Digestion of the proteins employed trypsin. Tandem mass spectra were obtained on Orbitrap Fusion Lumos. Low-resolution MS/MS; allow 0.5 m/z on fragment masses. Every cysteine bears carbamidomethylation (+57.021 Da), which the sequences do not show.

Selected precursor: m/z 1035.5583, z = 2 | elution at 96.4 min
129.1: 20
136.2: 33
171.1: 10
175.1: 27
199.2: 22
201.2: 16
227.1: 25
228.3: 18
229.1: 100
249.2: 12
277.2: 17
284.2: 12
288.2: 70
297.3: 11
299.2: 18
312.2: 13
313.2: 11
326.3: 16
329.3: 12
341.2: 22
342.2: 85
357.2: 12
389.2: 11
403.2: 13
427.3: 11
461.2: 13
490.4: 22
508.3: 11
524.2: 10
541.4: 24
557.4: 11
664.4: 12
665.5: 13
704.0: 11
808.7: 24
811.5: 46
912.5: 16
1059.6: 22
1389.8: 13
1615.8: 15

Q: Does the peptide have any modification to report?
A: Nope.

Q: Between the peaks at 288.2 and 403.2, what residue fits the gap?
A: The difference is 115.0, which corresponds to aspartate (D), residue mass 115.0.

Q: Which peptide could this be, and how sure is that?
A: VELLPENSEFTPIVVDLR, probability 0.99

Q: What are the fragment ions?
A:
175.1,y1
201.2,a2
229.1,b2
288.2,y2
342.2,b3
403.2,y3
427.3,a4
524.2,a5
808.7,y14(2+)
811.5,y7
912.5,y8
1059.6,y9
1389.8,y12
1615.8,y14

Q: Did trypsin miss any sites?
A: No missed cleavages.

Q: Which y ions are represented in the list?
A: y1, y2, y3, y7, y8, y9, y12 and y14.